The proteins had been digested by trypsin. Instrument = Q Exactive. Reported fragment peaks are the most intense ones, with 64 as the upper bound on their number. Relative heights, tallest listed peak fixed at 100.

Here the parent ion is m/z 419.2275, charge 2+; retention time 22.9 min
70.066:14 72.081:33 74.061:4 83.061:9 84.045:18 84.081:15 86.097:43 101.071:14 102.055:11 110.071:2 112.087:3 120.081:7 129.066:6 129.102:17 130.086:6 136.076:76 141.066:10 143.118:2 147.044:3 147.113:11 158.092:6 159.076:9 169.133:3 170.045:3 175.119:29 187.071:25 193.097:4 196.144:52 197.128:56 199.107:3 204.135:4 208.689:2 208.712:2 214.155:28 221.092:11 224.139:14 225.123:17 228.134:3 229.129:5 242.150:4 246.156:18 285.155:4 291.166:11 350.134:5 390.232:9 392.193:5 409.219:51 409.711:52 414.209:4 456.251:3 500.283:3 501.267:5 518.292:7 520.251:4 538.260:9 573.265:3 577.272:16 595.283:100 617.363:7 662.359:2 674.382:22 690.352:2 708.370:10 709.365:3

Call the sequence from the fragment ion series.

Neutral precursor mass: 836.440 Da, from m/z 419.2275 at charge 2+.

y series, read from the C-terminus, starting from water plus a proton (19.018):
y1 147.113: +128.095 = K
y2 204.135: +57.022 = G
y3 291.166: +87.031 = S
y4 390.232: +99.066 = V
y5 518.292: +128.060 = Q
y6 617.363: +99.071 = V
y7 674.382: +57.019 = G
Final y -> MH+: 163.07 = Y

The match is the peptide YGVQVSGK. Its calculated mass is 836.439 Da.

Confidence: 99%
Peak annotations: y1 (147.113), y2 (204.135), y3 (291.166), y4 (390.232), y5 (518.292), y6 (617.363), y7 (674.382), b2 (221.092), y1-H2O (129.102), y1-NH3 (130.086), y5-H2O (500.283), y5-NH3 (501.267), a2 (193.097), GVQ internal (285.155), imm(V) (72.081), imm(Q-NH3) (84.045), imm(K-NH3) (84.081), imm(Q) (101.071), imm(Y) (136.076)